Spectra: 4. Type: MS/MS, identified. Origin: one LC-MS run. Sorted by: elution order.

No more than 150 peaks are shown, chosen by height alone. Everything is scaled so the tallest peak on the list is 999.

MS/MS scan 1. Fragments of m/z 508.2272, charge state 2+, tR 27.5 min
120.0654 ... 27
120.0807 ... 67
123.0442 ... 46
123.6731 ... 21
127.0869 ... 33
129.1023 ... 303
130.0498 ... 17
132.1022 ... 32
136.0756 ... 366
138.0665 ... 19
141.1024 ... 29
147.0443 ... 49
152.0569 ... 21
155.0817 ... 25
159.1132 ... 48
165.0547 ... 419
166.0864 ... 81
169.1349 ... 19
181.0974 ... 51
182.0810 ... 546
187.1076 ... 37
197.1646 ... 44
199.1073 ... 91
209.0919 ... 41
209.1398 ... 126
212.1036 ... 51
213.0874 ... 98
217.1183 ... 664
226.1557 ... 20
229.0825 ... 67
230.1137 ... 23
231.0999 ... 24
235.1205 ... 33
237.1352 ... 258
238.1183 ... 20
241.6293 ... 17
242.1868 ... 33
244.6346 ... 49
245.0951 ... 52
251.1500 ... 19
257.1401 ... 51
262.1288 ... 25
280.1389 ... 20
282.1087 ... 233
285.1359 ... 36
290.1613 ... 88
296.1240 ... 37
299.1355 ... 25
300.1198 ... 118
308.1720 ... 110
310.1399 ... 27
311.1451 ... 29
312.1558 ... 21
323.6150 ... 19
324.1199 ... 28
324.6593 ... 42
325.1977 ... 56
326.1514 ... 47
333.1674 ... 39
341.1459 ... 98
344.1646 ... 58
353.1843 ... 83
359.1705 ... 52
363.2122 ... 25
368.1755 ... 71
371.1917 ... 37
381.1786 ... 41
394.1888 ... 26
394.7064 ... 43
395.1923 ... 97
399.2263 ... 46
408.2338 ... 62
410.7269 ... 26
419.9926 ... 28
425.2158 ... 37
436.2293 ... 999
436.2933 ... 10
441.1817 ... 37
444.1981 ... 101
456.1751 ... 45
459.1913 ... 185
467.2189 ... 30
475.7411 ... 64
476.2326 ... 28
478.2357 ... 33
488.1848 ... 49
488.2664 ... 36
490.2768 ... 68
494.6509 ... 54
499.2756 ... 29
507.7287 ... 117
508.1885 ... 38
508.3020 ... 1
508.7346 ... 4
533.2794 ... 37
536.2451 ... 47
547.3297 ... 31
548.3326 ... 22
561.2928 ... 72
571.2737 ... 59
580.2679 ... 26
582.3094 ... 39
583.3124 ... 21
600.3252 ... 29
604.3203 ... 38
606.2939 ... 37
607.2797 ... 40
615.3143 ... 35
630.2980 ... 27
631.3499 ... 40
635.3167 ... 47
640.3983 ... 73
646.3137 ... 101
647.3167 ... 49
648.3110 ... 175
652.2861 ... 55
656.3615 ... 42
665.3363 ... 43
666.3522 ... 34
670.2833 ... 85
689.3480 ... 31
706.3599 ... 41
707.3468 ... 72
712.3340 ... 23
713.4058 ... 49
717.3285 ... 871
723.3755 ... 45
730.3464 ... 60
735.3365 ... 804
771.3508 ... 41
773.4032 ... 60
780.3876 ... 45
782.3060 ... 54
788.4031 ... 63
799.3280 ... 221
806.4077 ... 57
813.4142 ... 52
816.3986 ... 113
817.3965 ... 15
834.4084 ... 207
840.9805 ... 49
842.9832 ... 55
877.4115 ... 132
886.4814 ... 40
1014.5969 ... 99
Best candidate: M[Oxidation]PVDPNEPT
Confidence: 90%
Mass error: +6.9 ppm
Bond coverage: 6 of 8
Stretches of unproven order: M1-P2, P5-N6
Assigned peaks: 120.0654 y1, 217.1183 y2, 771.3508 y7, 245.0951 b2, 344.1646 b3, 459.1913 b4, 670.2833 b6, 799.3280 b7, 199.1073 y2-H2O, 181.0974 b2-CH4SO, 326.1514 b3-H2O, 395.1923 b4-CH4SO, 441.1817 b4-H2O, 782.3060 b7-NH3
Likely also present: HVAQPDSVY, 2+, precursor 508.25. Ions: 182.0810 y1, 237.1352 b2, 308.1720 b3, 436.2293 b4, 533.2794 b5, 648.3110 b6, 735.3365 b7, 834.4084 b8

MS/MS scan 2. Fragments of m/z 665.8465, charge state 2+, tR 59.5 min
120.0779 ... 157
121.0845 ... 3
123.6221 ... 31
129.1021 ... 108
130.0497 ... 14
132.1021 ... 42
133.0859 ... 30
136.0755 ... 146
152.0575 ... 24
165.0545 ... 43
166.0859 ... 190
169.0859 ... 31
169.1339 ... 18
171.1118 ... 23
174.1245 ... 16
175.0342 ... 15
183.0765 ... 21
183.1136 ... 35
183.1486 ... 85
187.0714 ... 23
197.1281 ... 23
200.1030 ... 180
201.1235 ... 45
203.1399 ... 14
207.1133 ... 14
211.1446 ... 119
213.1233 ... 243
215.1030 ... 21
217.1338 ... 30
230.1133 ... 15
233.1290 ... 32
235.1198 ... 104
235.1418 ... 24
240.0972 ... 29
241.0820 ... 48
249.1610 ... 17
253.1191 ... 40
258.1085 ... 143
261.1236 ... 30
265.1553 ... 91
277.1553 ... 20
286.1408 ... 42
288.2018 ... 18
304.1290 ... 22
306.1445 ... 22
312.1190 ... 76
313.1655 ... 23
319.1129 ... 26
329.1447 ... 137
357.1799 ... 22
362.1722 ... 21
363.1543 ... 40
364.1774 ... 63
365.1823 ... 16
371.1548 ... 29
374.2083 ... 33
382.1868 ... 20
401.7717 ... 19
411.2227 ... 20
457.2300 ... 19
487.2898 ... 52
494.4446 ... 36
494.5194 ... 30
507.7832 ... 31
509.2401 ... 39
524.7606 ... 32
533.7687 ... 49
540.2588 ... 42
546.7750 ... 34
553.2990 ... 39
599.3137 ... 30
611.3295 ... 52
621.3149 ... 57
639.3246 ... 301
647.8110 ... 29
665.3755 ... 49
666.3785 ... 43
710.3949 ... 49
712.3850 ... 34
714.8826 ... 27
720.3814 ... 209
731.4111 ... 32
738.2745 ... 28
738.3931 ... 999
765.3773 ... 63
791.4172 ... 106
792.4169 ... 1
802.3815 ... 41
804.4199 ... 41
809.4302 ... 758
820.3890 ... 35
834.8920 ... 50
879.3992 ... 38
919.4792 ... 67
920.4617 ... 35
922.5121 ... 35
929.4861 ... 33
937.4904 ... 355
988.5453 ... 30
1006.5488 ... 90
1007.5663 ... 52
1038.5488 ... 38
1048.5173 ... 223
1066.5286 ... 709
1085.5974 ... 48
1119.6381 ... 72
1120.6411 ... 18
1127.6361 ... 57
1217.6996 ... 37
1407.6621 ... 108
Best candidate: HPFASVVAQEVF
Confidence: 99%
Mass error: +5.0 ppm
Bond coverage: 9 of 11
Stretches of unproven order: H1-P2, A4-S5
Assigned peaks: 166.0859 y1, 265.1553 y2, 235.1198 b2, 382.1868 b3, 540.2588 b5, 639.3246 b6, 738.3931 b7, 809.4302 b8, 937.4904 b9, 1066.5286 b10, 533.7687 b10++, 364.1774 b3-H2O, 621.3149 b6-H2O, 720.3814 b7-H2O, 919.4792 b9-H2O, 920.4617 b9-NH3, 1048.5173 b10-H2O, 524.7606 b10-H2O++, 611.3295 a6, 710.3949 a7, 171.1118 int. VA, 200.1030 int. AQ, 230.1133 int. QE-CO, 240.0972 int. QE-H2O, 258.1085 int. QE, 306.1445 int. FAS, 329.1447 int. AQE, 365.1823 b3-H2O M+1

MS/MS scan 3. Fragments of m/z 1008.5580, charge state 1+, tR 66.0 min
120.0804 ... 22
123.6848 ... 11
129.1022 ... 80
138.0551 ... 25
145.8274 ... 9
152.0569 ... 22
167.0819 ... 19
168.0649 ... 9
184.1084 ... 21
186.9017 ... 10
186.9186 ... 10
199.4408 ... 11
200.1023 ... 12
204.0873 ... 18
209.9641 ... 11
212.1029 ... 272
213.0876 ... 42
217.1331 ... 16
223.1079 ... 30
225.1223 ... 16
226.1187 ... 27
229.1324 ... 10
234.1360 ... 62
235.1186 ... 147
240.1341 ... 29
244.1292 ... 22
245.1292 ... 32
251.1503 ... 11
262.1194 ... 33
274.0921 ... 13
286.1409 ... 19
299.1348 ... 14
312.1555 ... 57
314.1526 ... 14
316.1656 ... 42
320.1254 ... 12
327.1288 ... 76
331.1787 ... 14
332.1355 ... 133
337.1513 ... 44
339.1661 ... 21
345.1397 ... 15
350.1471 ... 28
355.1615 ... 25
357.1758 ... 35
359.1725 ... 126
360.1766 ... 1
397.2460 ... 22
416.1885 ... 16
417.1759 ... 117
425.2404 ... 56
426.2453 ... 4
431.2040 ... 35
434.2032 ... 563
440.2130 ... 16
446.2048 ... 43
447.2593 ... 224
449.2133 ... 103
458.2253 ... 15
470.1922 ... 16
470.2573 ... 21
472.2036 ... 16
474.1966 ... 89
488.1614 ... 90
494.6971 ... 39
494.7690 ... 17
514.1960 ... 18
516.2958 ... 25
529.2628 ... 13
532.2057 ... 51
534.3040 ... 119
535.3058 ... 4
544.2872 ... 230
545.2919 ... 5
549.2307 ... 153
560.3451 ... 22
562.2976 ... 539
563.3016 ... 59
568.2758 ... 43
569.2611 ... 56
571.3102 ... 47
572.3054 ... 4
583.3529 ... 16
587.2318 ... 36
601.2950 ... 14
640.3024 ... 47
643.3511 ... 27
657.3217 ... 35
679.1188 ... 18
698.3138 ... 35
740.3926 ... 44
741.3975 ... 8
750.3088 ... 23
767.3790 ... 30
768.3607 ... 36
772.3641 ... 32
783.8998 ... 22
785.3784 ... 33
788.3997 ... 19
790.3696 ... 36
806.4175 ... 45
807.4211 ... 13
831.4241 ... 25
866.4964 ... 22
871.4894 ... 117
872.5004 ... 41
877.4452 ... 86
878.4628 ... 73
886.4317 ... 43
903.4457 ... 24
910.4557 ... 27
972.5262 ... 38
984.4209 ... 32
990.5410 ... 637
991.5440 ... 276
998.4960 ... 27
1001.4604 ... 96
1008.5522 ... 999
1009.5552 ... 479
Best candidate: HPDVLPFAL
Confidence: 99%
Mass error: +6.6 ppm
Bond coverage: 6 of 8
Stretches of unproven order: P6-F7, A8-L9
Assigned peaks: 447.2593 y4, 560.3451 y5, 871.4894 y8, 235.1186 b2, 350.1471 b3, 449.2133 b4, 562.2976 b5, 806.4175 b7, 431.2040 b4-H2O, 544.2872 b5-H2O, 788.3997 b7-H2O, 534.3040 a5, 990.5410 prec-H2O, 1008.5522 prec, 312.1555 int. PDV, 316.1656 int. PFA, 425.2404 int. PDVL, 120.0804 imm. F, 426.2453 int. PDVL M+1, 535.3058 a5 M+1, 545.2919 b5-H2O M+1, 563.3016 b5 M+1, 807.4211 b7 M+1, 872.5004 y8 M+1, 991.5440 prec-H2O M+1, 1009.5552 prec M+1

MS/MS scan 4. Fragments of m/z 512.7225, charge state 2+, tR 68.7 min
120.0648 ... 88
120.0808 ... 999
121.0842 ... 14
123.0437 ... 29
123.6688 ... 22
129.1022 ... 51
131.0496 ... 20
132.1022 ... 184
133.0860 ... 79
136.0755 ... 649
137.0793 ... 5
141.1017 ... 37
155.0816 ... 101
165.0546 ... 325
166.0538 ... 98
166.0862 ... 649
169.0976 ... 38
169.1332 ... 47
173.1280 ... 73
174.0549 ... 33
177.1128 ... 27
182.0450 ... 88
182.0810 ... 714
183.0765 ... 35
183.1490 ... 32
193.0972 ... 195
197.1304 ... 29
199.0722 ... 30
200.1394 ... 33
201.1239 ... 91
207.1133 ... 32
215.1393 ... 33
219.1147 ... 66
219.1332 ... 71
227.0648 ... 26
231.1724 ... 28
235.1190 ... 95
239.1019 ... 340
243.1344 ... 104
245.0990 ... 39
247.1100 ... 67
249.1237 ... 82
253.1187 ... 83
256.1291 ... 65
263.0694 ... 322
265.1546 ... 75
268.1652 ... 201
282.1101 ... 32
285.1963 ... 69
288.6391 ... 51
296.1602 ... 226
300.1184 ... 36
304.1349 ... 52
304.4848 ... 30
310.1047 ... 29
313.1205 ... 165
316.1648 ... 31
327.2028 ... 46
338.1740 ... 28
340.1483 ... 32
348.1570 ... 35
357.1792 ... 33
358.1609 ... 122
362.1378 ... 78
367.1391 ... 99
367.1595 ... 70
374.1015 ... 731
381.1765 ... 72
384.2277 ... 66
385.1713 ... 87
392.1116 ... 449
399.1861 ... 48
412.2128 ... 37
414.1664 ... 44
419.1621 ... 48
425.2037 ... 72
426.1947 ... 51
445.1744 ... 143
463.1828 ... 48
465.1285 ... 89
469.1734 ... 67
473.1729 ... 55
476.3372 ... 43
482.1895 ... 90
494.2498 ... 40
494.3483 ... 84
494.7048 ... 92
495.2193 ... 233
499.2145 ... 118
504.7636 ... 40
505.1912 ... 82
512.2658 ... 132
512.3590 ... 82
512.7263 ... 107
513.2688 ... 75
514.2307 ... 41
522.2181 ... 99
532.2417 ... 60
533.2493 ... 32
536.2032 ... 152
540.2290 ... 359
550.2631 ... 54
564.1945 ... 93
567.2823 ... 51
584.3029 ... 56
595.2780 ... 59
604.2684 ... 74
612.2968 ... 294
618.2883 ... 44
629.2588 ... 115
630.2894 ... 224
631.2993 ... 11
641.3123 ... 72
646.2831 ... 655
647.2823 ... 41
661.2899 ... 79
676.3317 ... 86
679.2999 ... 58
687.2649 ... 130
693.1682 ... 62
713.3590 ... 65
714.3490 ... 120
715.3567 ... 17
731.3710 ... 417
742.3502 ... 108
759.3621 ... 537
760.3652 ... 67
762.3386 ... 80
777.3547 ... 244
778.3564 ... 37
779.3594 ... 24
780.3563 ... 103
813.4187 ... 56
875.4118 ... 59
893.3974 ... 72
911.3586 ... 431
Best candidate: [Gln->pyro-Glu]-QAIEDM[Oxidation]VGY
Confidence: 99%
Mass error: +8.3 ppm
Bond coverage: 7 of 8
Stretches of unproven order: Q1-A2
Assigned peaks: 182.0810 y1, 239.1019 y2, 338.1740 y3, 183.0765 b2, 296.1602 b3, 425.2037 b4, 540.2290 b5, 687.2649 b6, 778.3564 y7-CH4SO, 522.2181 b5-H2O, 779.3594 b8-CH4SO, 155.0816 a2, 268.1652 a3, 136.0755 imm. Y, 137.0793 imm. Y M+1

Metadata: The sample analysed here came from Homo sapiens. The study identifies influenza B virus peptides presented by HLA-B*07:02, -B*08:01 and -B*35:01, using C1R B-lymphoblastoid cells transfected with each allele, infected with influenza B or left uninfected, and profiling HLA class I immunopeptidomes. This deposit holds the uninfected C1R.B*07:02 and C1R.B*35:01 samples, each split into 9 peptide fraction pools. The sample: strain: C1R.B*35:01; material: B-lymphoblastoid cells; genotype: transfected with HLA-B*35:01; treatment: uninfected; extract: HLA class I peptides immunopurified with W6/32 antibody; fraction: pool 8. Proteolytic digestion was not part of the sample preparation. Note that the instrument was Q Exactive.